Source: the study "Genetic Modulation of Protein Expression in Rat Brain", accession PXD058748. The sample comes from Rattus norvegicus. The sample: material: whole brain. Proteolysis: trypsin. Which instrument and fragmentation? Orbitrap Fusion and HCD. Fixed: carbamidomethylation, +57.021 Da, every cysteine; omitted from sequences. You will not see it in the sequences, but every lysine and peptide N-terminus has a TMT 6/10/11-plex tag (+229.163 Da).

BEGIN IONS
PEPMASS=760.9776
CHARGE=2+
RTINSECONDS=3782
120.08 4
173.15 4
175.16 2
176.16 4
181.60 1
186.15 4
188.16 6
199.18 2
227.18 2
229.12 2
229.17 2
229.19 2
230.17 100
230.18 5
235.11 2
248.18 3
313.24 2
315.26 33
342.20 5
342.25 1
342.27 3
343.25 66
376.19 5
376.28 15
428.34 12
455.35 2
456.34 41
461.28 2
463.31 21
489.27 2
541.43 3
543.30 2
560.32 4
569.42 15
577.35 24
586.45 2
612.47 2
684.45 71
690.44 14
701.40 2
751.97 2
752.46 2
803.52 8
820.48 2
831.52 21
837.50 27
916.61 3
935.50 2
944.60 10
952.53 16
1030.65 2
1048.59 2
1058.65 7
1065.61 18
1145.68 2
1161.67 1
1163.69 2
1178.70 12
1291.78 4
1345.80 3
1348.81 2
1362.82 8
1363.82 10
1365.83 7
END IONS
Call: LILDFLNSK
How sure: 0.99
Molecular formula: C66[13C]8H123N13[15N]2O18
Theoretical neutral mass: 1519.9380 Da
Backbone bonds with an ion: 8 of 8
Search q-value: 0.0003
Taxon: Rattus norvegicus
Residues whose order the peaks leave open: none
Annotation:
ion	m/z
y1	376.28
y2	463.31
y3	577.35
y4	690.44
y5	837.50
y6	952.53
y7	1065.61
y8	1178.70
b1	343.25
b2	456.34
b3	569.42
b4	684.45
b5	831.52
b6	944.60
b7	1058.65
b8	1145.68
y3-NH3	560.32
y5-NH3	820.48
y6-NH3	935.50
y7-NH3	1048.59
y8-NH3	1161.67
a1	315.26
a2	428.34
a3	541.43
a5	803.52
a6	916.61
a7	1030.65
p-H2O^2	751.97
p-NH3^2	752.46
internal IL-CO	199.18
internal IL	227.18
internal LD	229.12
internal ILD	342.20
internal LDF	376.19
internal ILDF	489.27
imm. F	120.08
tag ion	230.17